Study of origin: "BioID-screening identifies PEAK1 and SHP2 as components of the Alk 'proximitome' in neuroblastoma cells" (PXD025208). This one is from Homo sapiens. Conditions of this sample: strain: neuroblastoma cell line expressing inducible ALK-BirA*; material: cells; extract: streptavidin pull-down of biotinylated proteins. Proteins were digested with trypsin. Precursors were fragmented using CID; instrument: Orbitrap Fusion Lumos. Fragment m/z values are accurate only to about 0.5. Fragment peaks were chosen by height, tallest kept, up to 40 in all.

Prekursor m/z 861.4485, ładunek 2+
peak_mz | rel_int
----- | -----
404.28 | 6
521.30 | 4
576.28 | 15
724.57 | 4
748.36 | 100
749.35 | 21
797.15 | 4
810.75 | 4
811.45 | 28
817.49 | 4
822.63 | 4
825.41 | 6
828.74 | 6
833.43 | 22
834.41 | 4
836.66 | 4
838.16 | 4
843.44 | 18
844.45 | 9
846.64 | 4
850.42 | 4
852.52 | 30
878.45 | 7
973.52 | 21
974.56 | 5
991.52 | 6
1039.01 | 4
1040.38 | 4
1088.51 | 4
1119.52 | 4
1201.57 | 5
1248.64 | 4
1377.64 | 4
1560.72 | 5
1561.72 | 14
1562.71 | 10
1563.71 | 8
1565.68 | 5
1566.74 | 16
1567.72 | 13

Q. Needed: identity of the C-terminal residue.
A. That is arginine (R).

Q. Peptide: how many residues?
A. Residue count: 12.

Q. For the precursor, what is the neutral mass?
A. Mass (neutral) 1720.882 Da, computed as (m/z − 1.00728) × 2.

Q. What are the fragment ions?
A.
| m/z | ion |
|---|---|
| 521.30 | b2 |
| 749.35 | b4 |
| 844.45 | y7 |
| 850.42 | a5 |
| 852.52 | precursor-H2O^2 |
| 878.45 | b5 |
| 973.52 | y8 |
| 974.56 | y8 isotope |
| 991.52 | b6 |
| 1088.51 | y9 |
| 1119.52 | b7 |
| 1201.57 | y10 |
| 1248.64 | b8 |
| 1377.64 | b9 |

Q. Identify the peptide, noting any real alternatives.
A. (+304.21)-SELDELQEEVAR
ID confidence: 0.99

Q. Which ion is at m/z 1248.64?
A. The signal at m/z 1248.64 is annotated b8: the first 8 residues (SELDELQE), charge 1+.

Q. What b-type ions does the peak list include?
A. b2, b4, b5, b6, b7, b8 and b9.

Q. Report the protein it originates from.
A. Ubiquitin carboxyl-terminal hydrolase 54 (USP54, Q70EL1), residues 739 to 750.